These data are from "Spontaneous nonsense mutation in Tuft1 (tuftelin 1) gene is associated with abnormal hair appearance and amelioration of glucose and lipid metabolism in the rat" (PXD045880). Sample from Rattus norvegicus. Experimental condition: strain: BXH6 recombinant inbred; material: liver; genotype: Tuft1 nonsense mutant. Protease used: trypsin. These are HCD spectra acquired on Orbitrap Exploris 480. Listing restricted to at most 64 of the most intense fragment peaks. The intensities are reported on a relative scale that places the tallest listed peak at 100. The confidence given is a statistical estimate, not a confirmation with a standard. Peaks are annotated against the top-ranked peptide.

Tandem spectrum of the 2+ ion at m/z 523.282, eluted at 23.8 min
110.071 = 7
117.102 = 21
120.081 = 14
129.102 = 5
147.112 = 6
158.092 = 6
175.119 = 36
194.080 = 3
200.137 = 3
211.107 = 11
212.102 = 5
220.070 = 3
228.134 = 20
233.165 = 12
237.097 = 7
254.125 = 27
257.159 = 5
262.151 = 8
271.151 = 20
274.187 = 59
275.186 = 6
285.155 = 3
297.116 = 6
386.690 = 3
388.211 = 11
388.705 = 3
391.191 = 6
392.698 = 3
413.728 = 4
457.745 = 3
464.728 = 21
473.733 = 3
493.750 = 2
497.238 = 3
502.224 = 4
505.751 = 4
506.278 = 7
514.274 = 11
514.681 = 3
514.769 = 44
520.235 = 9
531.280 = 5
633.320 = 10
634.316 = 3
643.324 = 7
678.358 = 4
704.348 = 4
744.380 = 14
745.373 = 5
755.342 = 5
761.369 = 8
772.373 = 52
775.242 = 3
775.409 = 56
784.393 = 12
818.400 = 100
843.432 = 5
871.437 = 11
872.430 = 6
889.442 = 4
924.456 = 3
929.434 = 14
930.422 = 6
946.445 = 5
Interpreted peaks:
- imm F, 120.081
- y1-NH3, 158.092
- y1, 175.119
- b2-NH3, 254.125
- y2-NH3, 257.159
- b2, 271.151
- y2, 274.187
- b6²⁺, 386.690
- y6²⁺, 388.211
- y7-NH3²⁺, 457.745
- p-H2O²⁺, 514.274
- p-NH3²⁺, 514.769
- b5, 643.324
- y5, 678.358
- a6, 744.380
- b6-NH3, 755.342
- b6, 772.373
- y6, 775.409
- b7, 871.437
Likeliest peptide: NRPFQEVR
Assignment confidence: secure, 99%
Modifications: none; Chemical formula: C45H72N16O13; Share of listed intensity explained: 50%; Cleavages seen: 5 of 7; From protein: Receptor (chemosensory) transporter protein 4 (Rtp4, A0ABK0KWB4); Neutral mass: 1044.549 Da; Order taken from the database: N1-R2, F4-Q5